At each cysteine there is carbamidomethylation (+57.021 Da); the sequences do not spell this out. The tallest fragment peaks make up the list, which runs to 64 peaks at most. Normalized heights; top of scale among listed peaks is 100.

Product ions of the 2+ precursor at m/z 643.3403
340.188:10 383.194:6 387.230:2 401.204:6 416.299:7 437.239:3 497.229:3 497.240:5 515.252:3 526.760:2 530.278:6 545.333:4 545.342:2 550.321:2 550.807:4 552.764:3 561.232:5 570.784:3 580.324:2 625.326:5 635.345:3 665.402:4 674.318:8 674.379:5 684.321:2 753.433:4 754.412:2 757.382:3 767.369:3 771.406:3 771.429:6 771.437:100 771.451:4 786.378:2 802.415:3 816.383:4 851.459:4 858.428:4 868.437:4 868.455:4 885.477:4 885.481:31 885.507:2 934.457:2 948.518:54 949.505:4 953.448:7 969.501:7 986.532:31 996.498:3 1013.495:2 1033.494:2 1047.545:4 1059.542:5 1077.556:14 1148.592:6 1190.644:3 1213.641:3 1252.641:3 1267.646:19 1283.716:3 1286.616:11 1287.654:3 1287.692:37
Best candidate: ADITNPEELRK (99%)
Mods: none; Elemental formula: C54H92N16O20; Calculated mass: 1284.6674 Da; Explained intensity: 41%; Bond coverage: 6 of 10; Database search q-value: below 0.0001; From protein: dTDP-glucose 4,6-dehydratase (rfbB, A0A3M7LFV1)
Fragment ions: 383.194 b4-H2O, 401.204 b4, 416.299 y3, 497.240 b5-H2O, 515.252 b5, 545.342 y4, 674.379 y5, 753.433 y6-H2O, 754.412 y6-NH3, 771.437 y6, 868.455 y7-NH3, 885.481 y7, 969.501 y8-NH3, 986.532 y8

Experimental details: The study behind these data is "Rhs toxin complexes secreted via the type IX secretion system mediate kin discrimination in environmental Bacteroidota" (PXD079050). Source organism: Chryseobacterium nematophagum. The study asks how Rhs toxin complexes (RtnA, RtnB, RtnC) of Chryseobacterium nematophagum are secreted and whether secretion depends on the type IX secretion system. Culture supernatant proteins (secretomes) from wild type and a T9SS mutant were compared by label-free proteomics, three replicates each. Recorded for this sample: material: culture supernatant (secreted proteins); time: overnight culture; extract: TCA precipitation. Protease for the digest: trypsin. The mass spectrometer was timsTOF HT.